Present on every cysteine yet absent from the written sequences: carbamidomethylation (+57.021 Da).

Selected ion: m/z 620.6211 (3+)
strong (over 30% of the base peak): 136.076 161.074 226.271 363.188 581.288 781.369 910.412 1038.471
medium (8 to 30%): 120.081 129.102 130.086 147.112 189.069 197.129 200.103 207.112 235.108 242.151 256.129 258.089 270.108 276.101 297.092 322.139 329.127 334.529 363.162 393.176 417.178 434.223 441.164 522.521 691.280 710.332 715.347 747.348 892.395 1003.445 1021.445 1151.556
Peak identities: 147.11 y1, 363.19 y3, 434.22 y4, 581.29 y5, 710.33 y6, 781.37 y7, 910.41 y8, 1038.47 y9, 1151.56 y10, 189.07 b2, 276.10 b3, 129.10 y1-H2O, 130.09 y1-NH3, 892.40 y8-H2O, 1021.45 y9-NH3, 258.09 b3-H2O, 329.13 b4-H2O, 691.28 b7-H2O, 161.07 a2, 200.10 int. AQ, 207.11 int. AY-CO, 235.11 int. AY, 242.15 int. QL, 322.14 int. SAY, 363.16 int. YAQ, 393.18 int. SAYA, 120.08 F immonium, 136.08 Y immonium
Potential peptides:
* GMSAYAQLQEAEFASEK [secure]
Modifications: none
Calculated monoisotopic mass: 1858.8407 Da
Matched intensity: 77%
Cleavages seen: 11 of 16
Neutral mass: 1858.841 Da
Residues whose order the peaks leave open: G1-M2, A4-Q7, S15-E16

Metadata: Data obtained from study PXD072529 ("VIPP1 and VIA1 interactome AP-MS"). The study covers Synechocystis sp. PCC 6803 and Chlamydomonas reinhardtii. The study identifies interaction partners of the chloroplast protein VIA1 and the thylakoid remodelling factor VIPP1, using FLAG and anti-VIPP1 co-immunoprecipitation with mass spectrometry in Chlamydomonas reinhardtii under standard and high light, in wild type and via1 backgrounds, with bead-only or untagged controls. A FLAG IP of a tagged VIA1 ortholog in Synechocystis sp. PCC 6803 tests conservation. Sample details: extract: co-immunoprecipitation eluate, in-gel trypsin digest. The proteins had been digested by trypsin. Fragmentation used: HCD.